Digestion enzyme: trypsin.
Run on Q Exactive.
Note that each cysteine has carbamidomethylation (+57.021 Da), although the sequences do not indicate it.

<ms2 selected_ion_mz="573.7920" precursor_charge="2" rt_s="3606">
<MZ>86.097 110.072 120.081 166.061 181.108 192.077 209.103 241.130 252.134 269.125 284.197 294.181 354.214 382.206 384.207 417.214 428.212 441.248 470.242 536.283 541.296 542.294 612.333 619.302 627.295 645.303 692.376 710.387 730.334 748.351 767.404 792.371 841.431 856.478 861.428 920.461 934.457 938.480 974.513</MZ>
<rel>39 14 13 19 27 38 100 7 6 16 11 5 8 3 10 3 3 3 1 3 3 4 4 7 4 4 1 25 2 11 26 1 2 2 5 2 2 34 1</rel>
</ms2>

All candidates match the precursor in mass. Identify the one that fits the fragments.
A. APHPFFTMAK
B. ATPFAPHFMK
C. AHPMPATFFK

Candidate C. b and y ions matched: 1 for A, 1 for B and 7 for C.

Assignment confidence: 0.99
Ion assignments: 294.181 y2, 441.248 y3, 542.294 y4, 710.387 y6, 841.431 y7, 938.480 y8, 209.103 b2, 692.376 y6-H2O, 920.461 y8-H2O, 181.108 a2, 417.214 int(PATF), 645.303 int(PMPATF), 110.072 imm. H, 120.081 imm. F